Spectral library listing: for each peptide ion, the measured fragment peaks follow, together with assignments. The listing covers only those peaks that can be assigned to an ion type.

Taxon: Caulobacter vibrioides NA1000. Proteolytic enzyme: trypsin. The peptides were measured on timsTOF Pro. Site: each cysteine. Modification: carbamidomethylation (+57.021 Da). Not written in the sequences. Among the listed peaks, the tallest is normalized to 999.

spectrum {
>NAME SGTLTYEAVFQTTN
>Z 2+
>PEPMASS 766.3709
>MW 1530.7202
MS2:
610.280 / 999 <y5+>
593.256 / 967 <y5-NH3+>
823.388 / 762 <b8+>
922.454 / 498 <b9+>
805.372 / 407 <b8-H2O+>
335.158 / 364 <y3+>
234.110 / 362 <y2+>
1444.702 / 349 <y13+>
276.135 / 265 <int FQ>
734.333 / 259 <b7-H2O+>
709.350 / 250 <y6+>
442.230 / 244 <b5-H2O+>
894.462 / 237 <a9+>
757.362 / 231 <precursor-H2O++>
463.219 / 219 <y4+>
1280.613 / 149 <b12-H2O+>
605.291 / 135 <b6-H2O+>
}
Chance of being right: 0.99